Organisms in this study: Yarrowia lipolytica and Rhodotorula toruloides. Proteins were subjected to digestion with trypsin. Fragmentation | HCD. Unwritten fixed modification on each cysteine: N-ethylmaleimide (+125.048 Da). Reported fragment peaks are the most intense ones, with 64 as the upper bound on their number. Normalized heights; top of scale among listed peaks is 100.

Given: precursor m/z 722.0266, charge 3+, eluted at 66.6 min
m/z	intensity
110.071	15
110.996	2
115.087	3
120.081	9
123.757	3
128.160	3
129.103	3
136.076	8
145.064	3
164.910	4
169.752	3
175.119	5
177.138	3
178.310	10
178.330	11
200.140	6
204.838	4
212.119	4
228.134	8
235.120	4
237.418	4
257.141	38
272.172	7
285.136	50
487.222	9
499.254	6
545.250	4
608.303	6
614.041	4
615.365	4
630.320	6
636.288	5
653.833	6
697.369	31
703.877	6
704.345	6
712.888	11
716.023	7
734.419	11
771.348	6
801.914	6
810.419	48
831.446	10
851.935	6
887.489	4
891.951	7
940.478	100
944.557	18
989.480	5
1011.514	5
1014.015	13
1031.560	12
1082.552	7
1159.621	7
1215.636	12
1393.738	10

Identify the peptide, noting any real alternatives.
HFPYPEPHQSLSELVMPR
Confidence: very strong

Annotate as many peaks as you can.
{"y1": 175.119, "y2": 272.172, "y5": 615.365, "y7": 831.446, "y9": 1031.560, "y10": 1159.621, "y12": 1393.738, "y12^2+": 697.369, "y14^2+": 810.419, "y15^2+": 891.951, "y16^2+": 940.478, "y17^2+": 1014.015, "b2": 285.136, "b4": 545.250, "b6": 771.348, "y14-17^2+": 801.914, "a2": 257.141, "precursor-18^3+": 716.023, "internal PH": 235.120, "internal PYPE": 487.222, "imm. H": 110.071, "imm. F": 120.081, "imm. Y": 136.076}

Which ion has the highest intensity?
The ion observed at m/z 940.478 is y16^2+. It represents the last 16 residues (PYPEPHQSLSELVMPR), charge 2+.

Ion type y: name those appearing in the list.
y1, y2, y5, y7, y9, y10, y12, y14, y15, y16 and y17.